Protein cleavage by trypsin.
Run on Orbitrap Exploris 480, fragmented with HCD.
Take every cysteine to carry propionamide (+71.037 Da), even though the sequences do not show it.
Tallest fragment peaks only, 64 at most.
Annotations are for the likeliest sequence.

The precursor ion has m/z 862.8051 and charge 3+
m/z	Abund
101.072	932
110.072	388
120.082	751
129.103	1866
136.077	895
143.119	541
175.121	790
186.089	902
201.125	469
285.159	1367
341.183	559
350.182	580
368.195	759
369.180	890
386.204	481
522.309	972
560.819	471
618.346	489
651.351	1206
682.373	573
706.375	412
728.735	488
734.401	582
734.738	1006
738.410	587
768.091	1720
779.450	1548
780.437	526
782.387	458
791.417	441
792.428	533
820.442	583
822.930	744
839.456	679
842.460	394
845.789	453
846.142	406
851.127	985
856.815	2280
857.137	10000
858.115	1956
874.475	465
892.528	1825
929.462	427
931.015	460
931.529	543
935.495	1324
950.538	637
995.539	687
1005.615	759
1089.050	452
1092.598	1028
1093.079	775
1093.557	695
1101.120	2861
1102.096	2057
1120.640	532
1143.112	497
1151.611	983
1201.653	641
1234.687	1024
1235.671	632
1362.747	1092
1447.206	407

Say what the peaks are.
175.12,y(1)+ +R
522.31,y(4)+ +YIA
651.35,y(5)+ +E
779.45,y(6)+ +K
892.53,y(7)+ +L
1005.62,y(8)+ +I
1120.64,y(9)+ +D
560.82,y(9)++
1234.69,y(10)+ +N
1362.75,y(11)+ +Q
738.41,y(12)++ +I
874.48,y(15)++ +NGT
931.02,y(16)++ +L
1101.12,y(19)++ +PDK
1151.61,y(20)++ +T
768.09,y(20)+++
186.09,b(2)+ +QG
285.16,b(3)+ +V
386.20,b(4)+ +T
839.46,b(8)+
791.42,b(15)++
780.44,y(13)-NH3++
1092.60,y(19)-NH3++
1143.11,y(20)-NH3++
368.20,b(4)-H2O+
369.18,b(4)-NH3+
935.50,b(9)-H2O+
1093.56,b(11)-H2O+
782.39,b(15)-H2O++
101.07,a(1)+
856.82,parent-H2O+++
857.14,parent-NH3+++
201.13,int(VT)
341.18,int(PDK)
136.08,imm. Y

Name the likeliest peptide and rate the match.
QGVTPDKLNGTIQNDILKEYIAR 0.99